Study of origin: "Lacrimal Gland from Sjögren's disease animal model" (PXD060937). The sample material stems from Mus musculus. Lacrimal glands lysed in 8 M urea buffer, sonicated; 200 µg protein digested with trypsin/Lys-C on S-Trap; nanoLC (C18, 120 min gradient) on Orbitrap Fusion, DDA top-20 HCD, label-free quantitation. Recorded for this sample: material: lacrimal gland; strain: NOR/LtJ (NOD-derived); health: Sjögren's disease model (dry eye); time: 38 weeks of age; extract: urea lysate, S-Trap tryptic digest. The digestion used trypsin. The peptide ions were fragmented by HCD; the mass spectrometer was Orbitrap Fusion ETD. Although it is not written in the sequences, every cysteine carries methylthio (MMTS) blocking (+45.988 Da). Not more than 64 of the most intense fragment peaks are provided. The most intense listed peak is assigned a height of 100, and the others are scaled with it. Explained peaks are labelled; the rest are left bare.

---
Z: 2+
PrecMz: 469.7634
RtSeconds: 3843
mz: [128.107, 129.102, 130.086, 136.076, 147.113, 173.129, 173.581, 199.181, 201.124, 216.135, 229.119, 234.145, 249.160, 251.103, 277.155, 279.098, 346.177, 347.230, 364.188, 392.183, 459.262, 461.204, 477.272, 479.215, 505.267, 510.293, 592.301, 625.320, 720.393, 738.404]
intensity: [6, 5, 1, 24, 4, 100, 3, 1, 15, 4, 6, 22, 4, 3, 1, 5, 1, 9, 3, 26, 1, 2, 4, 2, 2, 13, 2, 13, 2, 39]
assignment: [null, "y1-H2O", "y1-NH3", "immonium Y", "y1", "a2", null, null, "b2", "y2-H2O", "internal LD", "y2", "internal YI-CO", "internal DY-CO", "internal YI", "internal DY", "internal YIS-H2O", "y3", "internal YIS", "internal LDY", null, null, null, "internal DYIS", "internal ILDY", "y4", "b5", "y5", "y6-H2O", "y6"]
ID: SILDYISK
P(correct): 99%
PTMs: none
Chemical formula: C43H71N9O14
Monoisotopic mass: 937.5120 Da
Matched intensity: 95%
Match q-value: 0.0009